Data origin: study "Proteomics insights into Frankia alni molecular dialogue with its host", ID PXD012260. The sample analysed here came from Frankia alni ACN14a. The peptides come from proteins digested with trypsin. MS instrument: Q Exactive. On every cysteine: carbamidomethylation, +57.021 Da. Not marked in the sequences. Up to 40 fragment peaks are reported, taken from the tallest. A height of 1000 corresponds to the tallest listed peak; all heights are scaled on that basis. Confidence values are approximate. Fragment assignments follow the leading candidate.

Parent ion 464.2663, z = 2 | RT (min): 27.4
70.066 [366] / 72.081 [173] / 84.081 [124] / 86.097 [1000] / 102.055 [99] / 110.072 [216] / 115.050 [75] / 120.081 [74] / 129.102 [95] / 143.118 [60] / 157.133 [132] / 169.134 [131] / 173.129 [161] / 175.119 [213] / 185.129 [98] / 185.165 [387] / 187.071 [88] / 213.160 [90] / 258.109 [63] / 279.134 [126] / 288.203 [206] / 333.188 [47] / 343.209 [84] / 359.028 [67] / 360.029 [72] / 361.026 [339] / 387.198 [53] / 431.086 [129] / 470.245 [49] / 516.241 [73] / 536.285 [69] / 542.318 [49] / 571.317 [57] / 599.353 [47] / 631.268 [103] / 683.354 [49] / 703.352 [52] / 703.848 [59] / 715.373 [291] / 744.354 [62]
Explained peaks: immonium P (70.07) | immonium V (72.08) | immonium L/I (86.10) | y1 (175.12) | a2 (185.17) | b2 (213.16) | y2 (288.20) | y5 (571.32) | y7 (715.37)
Sequence: IVGSAPDLR [98%]
Modified residues: none
Theoretical neutral mass: 926.5185 Da
Backbone bonds with an ion: 4 of 8
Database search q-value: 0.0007
Taxon: Frankia alni
Neutral mass: 926.518 Da
Order taken from the database: I1-V2, G3-S4, A5-D7
Further peaks fit a co-eluting peptide: LAIDEPDR, 2+, precursor 464.74. Ions: b2 (185.13) | y3 (387.20) | y4 (516.24) | y5 (631.27) | y6 (744.35)